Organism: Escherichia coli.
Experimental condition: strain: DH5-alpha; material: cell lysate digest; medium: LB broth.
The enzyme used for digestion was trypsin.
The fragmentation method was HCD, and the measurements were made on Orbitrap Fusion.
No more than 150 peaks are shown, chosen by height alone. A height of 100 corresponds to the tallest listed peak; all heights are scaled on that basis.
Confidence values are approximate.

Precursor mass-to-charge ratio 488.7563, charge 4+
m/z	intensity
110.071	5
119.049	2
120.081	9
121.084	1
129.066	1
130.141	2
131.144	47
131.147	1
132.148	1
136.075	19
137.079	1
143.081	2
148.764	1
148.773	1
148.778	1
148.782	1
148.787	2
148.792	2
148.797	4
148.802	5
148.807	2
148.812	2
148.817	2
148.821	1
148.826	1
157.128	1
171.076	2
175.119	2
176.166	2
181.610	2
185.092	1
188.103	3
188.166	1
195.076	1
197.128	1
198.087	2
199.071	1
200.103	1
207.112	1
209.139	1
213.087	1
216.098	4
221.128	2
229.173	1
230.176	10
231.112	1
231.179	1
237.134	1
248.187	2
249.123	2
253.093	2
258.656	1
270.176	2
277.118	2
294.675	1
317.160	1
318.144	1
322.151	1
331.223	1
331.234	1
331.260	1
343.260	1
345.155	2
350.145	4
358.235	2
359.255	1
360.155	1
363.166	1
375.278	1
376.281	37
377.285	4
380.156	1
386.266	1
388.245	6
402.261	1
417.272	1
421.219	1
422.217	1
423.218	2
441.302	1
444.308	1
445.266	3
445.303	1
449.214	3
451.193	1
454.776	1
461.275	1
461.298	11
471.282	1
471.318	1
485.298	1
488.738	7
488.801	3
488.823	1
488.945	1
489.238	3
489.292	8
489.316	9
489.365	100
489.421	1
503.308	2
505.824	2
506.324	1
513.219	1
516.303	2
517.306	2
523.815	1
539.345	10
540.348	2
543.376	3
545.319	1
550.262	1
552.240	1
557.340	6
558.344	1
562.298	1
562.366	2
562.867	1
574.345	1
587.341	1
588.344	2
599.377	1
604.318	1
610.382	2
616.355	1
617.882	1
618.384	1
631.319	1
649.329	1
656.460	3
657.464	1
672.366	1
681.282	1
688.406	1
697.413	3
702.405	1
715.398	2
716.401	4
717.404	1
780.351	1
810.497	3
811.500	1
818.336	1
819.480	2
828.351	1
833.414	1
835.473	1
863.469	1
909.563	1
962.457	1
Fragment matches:
ion	m/z
y1	376.281
y2	539.345
y2++	270.176
y3	610.382
y4	697.413
y5	810.497
y6	909.563
y7++	523.815
b2	216.098
b3	363.166
y1-NH3	359.255
b2-H2O	198.087
b2-NH3	199.071
b3-H2O	345.155
b9-H2O++	513.219
b14-NH3++	780.351
a2	188.103
int(PD-CO)	185.092
int(HV-CO)	209.139
int(PD)	213.087
int(TF-CO)	221.128
int(TF-H2O)	231.112
int(HV)	237.134
int(TF)	249.123
int(DH)	253.093
int(FE)	277.118
int(PDH)	350.145
imm. H	110.071
imm. F	120.081
imm. Y	136.075
reporter ion	130.141
reporter ion	131.144
reporter ion	131.147
imm. F isotope	121.084
reporter ion isotope	132.148
imm. Y isotope	137.079
y1 isotope	377.285
y2 isotope	540.348
y5 isotope	811.500
First choice: NTFETTPDHVLSAYK[+229.1629]
Confidence: confident, 99%
Also possible: none in contention
Mods: a TMT 6/10/11-plex tag on K15 | Monoisotopic mass: 1950.9890 Da | Error: +3.6 ppm | Share of listed intensity explained: 39% | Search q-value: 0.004 | Protein match: Phosphoribosylformylglycinamidine synthase (purL, Q8XA46) | Residues: 243-257 | Species: Escherichia coli | Residues whose order the peaks leave open: N1-T2, E4-D8